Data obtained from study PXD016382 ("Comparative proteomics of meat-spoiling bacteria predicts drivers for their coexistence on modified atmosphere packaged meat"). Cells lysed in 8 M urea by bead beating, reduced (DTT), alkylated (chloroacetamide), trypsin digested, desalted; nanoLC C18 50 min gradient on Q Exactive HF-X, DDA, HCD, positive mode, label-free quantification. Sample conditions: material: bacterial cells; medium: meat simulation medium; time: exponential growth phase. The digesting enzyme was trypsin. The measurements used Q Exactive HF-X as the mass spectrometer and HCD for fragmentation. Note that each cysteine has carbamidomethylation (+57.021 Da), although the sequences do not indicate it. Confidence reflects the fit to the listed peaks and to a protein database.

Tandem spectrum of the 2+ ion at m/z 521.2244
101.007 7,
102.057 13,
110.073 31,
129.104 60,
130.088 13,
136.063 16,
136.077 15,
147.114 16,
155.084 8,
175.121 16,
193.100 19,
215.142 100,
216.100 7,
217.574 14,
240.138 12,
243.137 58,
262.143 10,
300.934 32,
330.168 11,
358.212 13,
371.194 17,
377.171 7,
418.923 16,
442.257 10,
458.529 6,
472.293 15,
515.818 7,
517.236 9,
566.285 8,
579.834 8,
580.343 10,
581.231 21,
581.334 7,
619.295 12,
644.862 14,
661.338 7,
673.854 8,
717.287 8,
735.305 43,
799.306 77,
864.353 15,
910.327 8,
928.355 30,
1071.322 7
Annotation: 147.11 y_1; 262.14 y_2; 377.17 y_3; 581.23 y_5; 799.31 y_7; 928.36 y_8; 243.14 b_2; 330.17 b_3; 129.10 y_1-H2O; 130.09 y_1-NH3; 735.31 y_7-CH4SO; 864.35 y_8-CH4SO; 215.14 a_2; 102.06 imm(E)
Best candidate: IESMGM[Oxidation]DDK (98%)
Chemical formula: C40H68N10O18S2 | Mass error: +18.0 ppm | Share of listed intensity explained: 56% | Bonds covered: 7 of 8 | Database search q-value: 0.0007 | Protein match: Transcription termination/antitermination protein NusG (nusG, A0A1D2L4X2) | Position in protein: 26-34 | Precursor neutral mass: 1040.434 Da | Residues whose order the peaks leave open: G5-M6